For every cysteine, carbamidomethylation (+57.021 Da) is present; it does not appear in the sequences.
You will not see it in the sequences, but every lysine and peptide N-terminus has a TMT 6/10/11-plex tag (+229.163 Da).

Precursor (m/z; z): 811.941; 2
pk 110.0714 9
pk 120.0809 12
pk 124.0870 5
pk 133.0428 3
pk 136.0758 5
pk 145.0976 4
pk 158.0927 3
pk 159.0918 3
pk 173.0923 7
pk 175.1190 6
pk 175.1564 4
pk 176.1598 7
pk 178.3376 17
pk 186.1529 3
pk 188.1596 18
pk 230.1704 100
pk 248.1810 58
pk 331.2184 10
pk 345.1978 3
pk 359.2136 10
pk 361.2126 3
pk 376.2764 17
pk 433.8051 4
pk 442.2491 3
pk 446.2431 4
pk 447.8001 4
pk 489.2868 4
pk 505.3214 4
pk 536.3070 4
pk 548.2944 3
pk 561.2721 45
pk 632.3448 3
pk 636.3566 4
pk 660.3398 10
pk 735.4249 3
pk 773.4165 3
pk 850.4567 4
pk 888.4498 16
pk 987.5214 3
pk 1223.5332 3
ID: ESDVIDVMEK (very strong)
Monoisotopic mass: 1621.8639 Da | Bond coverage: 9 of 9 | From protein: Sorbin and SH3 domain-containing protein 2 (SORBS2, O94875) | Residues: 1064-1073 | Taxon: Homo sapiens | Order not shown by the fragments: none
Peak annotations:
pk 110.0714 9 <?>
pk 120.0809 12 <?>
pk 124.0870 5 <?>
pk 133.0428 3 <?>
pk 136.0758 5 <?>
pk 145.0976 4 <?>
pk 158.0927 3 <?>
pk 159.0918 3 <?>
pk 173.0923 7 <?>
pk 175.1190 6 <?>
pk 175.1564 4 <?>
pk 176.1598 7 <?>
pk 178.3376 17 <?>
pk 186.1529 3 <?>
pk 188.1596 18 <?>
pk 230.1704 100 <whole tag>
pk 248.1810 58 <?>
pk 331.2184 10 <a1>
pk 345.1978 3 <?>
pk 359.2136 10 <b1>
pk 361.2126 3 <?>
pk 376.2764 17 <y1>
pk 433.8051 4 <?>
pk 442.2491 3 <?>
pk 446.2431 4 <b2>
pk 447.8001 4 <?>
pk 489.2868 4 <?>
pk 505.3214 4 <y2>
pk 536.3070 4 <?>
pk 548.2944 3 <?>
pk 561.2721 45 <b3>
pk 632.3448 3 <a4>
pk 636.3566 4 <y3>
pk 660.3398 10 <b4>
pk 735.4249 3 <y4>
pk 773.4165 3 <b5>
pk 850.4567 4 <y5>
pk 888.4498 16 <b6>
pk 987.5214 3 <b7>
pk 1223.5332 3 <?>

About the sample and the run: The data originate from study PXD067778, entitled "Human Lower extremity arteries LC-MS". The sample is from Homo sapiens. Recorded for this sample: material: lower extremity artery. Proteins were subjected to digestion with trypsin. Measured on TripleTOF 5600 (HCD).